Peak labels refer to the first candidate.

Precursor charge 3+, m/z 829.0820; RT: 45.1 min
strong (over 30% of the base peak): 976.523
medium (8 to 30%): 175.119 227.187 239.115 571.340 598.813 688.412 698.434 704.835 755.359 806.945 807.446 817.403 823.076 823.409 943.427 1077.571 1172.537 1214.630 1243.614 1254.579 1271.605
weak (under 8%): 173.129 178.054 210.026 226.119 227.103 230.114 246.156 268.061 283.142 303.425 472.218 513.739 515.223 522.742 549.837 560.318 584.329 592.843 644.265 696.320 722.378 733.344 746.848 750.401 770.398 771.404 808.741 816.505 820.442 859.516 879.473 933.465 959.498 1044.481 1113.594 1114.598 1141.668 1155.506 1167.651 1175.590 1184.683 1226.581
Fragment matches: 175.12 y1; 230.11 int. TQ; 239.12 int. HT; 472.22 b7²⁺; 513.74 b8-H2O²⁺; 515.22 b4; 522.74 b8²⁺; 560.32 y5; 598.81 y11-H2O²⁺; 644.27 b5; 696.32 b11-NH3²⁺; 704.84 b11²⁺; 746.85 b12-NH3²⁺; 755.36 b12²⁺; 823.08 precursor-H2O³⁺; 823.41 precursor-NH3³⁺; 879.47 y8; 943.43 b7; 959.50 y9-NH3; 976.52 y9; 1044.48 b8; 1077.57 y10; 1155.51 b9-NH3; 1172.54 b9; 1214.63 y11; 1243.61 a10; 1254.58 b10-NH3; 1271.61 b10
Peptide matches:
  (+43.01)-RAEDEWITQVHTPGYVASLNR (0.65)

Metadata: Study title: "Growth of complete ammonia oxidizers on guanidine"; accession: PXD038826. The origin of the sample is Candidatus Nitrospira inopinata. The protein sample was treated with trypsin for digestion. The peptide ions were fragmented by HCD; the mass spectrometer was Q Exactive HF.